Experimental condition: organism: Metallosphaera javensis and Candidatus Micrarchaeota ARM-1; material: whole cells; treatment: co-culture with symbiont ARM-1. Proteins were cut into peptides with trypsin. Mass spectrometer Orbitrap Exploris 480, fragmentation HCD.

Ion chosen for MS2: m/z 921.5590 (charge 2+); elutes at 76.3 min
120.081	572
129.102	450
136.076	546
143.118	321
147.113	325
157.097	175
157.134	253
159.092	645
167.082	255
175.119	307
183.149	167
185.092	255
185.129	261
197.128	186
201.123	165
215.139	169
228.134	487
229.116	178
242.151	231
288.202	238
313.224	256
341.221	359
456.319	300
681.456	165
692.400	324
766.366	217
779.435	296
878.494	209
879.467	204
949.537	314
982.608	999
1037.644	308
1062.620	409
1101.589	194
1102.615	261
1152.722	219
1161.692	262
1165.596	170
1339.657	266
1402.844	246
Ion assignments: 147.113: y1 | 692.400: y6 | 779.435: y7 | 878.494: y8 | 949.537: y9 | 1062.620: y10 | 1161.692: y11 | 1402.844: y14 | 157.097: b2 | 228.134: b3 | 129.102: a2 | 242.151: int IAG | 341.221: int GAVI | 136.076: Imm-Y
Peptide call: VGAVIAGLVIAVSPALTYK
Assignment confidence: 0.95
Formula: C87H148N20O23; Calculated mass: 1841.1026 Da; Share of listed intensity explained: 38%; Bond coverage: 10 of 18; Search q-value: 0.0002